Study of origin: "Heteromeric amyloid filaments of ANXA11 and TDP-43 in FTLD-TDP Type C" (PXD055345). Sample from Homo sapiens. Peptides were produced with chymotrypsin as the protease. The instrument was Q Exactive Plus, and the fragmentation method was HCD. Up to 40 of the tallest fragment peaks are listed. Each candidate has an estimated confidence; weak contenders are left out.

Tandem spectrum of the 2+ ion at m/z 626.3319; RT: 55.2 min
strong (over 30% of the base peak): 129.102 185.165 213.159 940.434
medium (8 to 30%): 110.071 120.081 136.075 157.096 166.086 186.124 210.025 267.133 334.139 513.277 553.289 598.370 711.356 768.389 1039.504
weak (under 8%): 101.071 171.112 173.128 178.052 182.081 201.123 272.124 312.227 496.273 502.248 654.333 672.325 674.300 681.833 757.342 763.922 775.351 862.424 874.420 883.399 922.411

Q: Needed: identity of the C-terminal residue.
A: Phenylalanine, i.e. F.

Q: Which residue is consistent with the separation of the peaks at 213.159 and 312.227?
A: Gap 99.068: valine (V), residue mass 99.068.

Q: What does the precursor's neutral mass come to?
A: Result 1250.649 Da; calc: (m/z − 1.00728) × 2.

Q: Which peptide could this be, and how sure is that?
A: {"VLVGDGGTGKTTF": "firm, 99%"}

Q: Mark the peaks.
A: 120.08 (immonium F), 129.10 (int VG-CO), 157.10 (int VG), 166.09 (y1), 185.17 (a2), 186.12 (int GK), 213.16 (b2), 267.13 (y2), 272.12 (int VGD), 312.23 (b3), 496.27 (y4), 553.29 (y5), 654.33 (y6), 711.36 (y7), 768.39 (y8), 883.40 (y9), 922.41 (y10-H2O), 940.43 (y10), 1039.50 (y11)

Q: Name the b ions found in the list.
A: b2 and b3.

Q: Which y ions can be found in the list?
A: y1, y2, y4, y5, y6, y7, y8, y9, y10 and y11.

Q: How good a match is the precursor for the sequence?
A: That is an error of -1.1 ppm, since the calculated m/z is 626.3326.

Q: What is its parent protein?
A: GTP-binding nuclear protein Ran (RAN, P62826), residues 14 to 26.